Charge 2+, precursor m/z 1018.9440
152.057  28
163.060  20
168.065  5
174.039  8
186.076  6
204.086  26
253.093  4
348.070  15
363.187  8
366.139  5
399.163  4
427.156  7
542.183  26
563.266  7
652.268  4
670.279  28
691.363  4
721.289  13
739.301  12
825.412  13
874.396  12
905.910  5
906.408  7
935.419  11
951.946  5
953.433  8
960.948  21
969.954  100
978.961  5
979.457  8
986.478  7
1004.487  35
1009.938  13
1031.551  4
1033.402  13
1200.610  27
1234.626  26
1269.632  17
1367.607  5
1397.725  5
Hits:
#1 SSDHDKS[Phospho]PVPSEKAESEK: 0.99
Modifications: phosphorylation on S7 | Chemical formula: C80H130N23O37P | Precursor mass error: -0.1 ppm | Share of listed intensity explained: 63% | Bond coverage: 9 of 17 | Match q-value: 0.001
Fragment assignments:
363.187	y3
563.266	y5
691.363	y6
1004.487	y9
1200.610	y11
1367.607	y12
874.396	y15++
427.156	b4
542.183	b5
670.279	b6
1033.402	b9
986.478	y9-H2O
1269.632	y12-H3PO4
1397.725	y13-H3PO4
825.412	y15-H3PO4++
652.268	b6-H2O
739.301	b7-H3PO4
935.419	b9-H3PO4
399.163	a4
969.954	precursor-H3PO4++
1009.938	precursor-H2O++
253.093	int. DH

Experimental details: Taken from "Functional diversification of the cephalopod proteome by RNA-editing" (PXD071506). Species listed for the study: Homo sapiens and Doryteuthis pealeii. The sample was digested using trypsin. Acquisition: HCD on Orbitrap Exploris 480.